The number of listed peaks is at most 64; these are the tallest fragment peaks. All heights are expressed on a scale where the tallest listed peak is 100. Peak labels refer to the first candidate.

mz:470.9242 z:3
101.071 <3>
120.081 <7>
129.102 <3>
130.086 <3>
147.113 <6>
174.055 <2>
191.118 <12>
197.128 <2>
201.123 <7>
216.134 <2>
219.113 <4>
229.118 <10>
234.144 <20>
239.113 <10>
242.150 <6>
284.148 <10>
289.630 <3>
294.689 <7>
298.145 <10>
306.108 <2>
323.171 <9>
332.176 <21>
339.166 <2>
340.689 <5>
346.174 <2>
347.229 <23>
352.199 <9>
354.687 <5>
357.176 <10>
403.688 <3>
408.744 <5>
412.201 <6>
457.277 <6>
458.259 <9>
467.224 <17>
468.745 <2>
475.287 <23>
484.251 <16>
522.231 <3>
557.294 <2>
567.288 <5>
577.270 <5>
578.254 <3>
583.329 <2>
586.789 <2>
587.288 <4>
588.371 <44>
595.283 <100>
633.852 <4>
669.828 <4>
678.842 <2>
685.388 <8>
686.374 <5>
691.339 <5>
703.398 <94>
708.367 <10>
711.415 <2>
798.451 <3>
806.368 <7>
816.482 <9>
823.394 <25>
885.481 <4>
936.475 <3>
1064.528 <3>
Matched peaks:
595.283	b5
703.398	y6
588.371	y5
823.394	b7
347.229	y3
475.287	y4
234.144	y2
467.224	b4
708.367	b6
298.145	b5^2
357.176	internal-LDQ
239.113	b2
229.118	internal-LD
816.482	y7
352.199	b3
458.259	y4-17
685.388	y6-18
294.689	y5^2
806.368	b7-17
201.123	internal-IS
147.113	y1
412.201	b7^2
242.150	internal-QL
457.277	y4-18
691.339	b6-17
577.270	b5-18
567.288	a5
354.687	b6^2
686.374	y6-17
408.744	y7^2
403.688	b7-17^2
578.254	b5-17
101.071	Q immonium
289.630	b5-17^2
1064.528	b9
130.086	y1-17
936.475	b8
129.102	y1-18
216.134	y2-18
468.745	b8^2
346.174	b6-17^2
Rank 1: THLDQLDLQISK
Assignment confidence: firm, 99%
Modified residues: none
Formula: C61H103N17O21
Calculated mass: 1409.7514 Da
Mass error: -0.5 ppm
Intensity explained: 81%
Backbone bonds with an ion: 10 of 11
Precursor neutral mass: 1409.751 Da
Residues whose order the peaks leave open: T1-H2

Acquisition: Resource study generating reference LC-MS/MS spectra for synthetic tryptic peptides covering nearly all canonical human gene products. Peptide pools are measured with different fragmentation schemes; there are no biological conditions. Conditions of this sample: run type: standard. Fragmentation = HCD. Sample: chemically synthesised peptides.